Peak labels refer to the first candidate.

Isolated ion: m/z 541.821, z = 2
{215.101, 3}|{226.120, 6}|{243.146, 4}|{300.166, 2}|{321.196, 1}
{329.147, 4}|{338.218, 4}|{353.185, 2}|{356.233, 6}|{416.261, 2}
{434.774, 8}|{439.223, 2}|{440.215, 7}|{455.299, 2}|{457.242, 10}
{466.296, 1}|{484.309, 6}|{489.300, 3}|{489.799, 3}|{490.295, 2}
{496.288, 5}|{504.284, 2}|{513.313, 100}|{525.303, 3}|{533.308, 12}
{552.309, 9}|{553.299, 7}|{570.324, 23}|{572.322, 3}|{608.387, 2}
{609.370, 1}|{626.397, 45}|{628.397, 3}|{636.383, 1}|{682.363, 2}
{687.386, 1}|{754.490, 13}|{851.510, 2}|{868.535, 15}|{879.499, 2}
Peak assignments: 416.261 is y4; 513.313 is y5 +P; 626.397 is y6 +L; 754.490 is y7 +K; 868.535 is y8 +N; 434.774 is y8(2+); 484.309 is y9(2+) +V; 215.101 is b2 +DV; 329.147 is b3 +N; 457.242 is b4 +K; 570.324 is b5 +L; 300.166 is y3-NH3; 496.288 is y5-NH3; 609.370 is y6-NH3; 851.510 is y8-NH3; 439.223 is b4-H2O; 440.215 is b4-NH3; 552.309 is b5-H2O; 553.299 is b5-NH3; 533.308 is prec-NH3(2+); 243.146 is NK internal; 455.299 is VNKL internal
Best match: DVNKLPVAAR, secure, 99%
Modified residues: none
Chemical formula: C47H83N15O14
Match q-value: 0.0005

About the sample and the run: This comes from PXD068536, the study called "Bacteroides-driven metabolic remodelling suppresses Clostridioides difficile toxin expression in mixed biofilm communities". Sample: Phocaeicola dorei CL02T00C15. Sample conditions: strain: CL02T00C15; medium: SAB+ broth. Enzymatic digestion was performed using trypsin. Instrument for these spectra: timsTOF Pro.